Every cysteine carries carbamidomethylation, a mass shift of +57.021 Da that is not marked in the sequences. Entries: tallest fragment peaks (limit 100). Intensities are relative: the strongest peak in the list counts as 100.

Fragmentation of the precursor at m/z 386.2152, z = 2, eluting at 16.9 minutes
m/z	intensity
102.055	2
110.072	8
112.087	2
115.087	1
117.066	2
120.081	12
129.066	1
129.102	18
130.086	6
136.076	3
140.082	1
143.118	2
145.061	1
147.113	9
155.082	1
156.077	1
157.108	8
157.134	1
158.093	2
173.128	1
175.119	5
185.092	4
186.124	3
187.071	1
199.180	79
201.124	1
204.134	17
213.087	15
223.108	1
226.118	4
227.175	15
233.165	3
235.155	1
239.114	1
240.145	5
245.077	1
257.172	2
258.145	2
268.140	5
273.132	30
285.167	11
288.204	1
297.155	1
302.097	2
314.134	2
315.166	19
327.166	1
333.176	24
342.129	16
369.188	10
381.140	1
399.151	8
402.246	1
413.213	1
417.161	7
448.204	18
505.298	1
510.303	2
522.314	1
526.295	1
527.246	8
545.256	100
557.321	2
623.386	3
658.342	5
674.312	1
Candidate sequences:
  ILPDEGK | 99%
Formula: C34H58N8O12 | Mass error: -2.0 ppm | Explained intensity: 76% | Protein: Serpin A12 (SERPINA12, Q8IW75) | Location: 273-279 | Neutral mass: 770.416 Da | Cleavage: one end was not made by the enzyme
Assigned peaks:
- y(1), 147.113
- y(2), 204.134
- y(3), 333.176
- y(4), 448.204
- y(5), 545.256
- y(5)(2+), 273.132
- y(6), 658.342
- b(2), 227.175
- y(1)-H2O, 129.102
- y(1)-NH3, 130.086
- y(2)-H2O, 186.124
- y(3)-H2O, 315.166
- y(5)-H2O, 527.246
- a(2), 199.180
- internal PD-CO, 185.092
- internal EG, 187.071
- internal PD, 213.087
- internal DE, 245.077
- internal DEG, 302.097
- internal PDE, 342.129
- internal PDEG, 399.151
- E immonium, 102.055

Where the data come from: The protease here was trypsin. Data acquired on Q Exactive HF-X.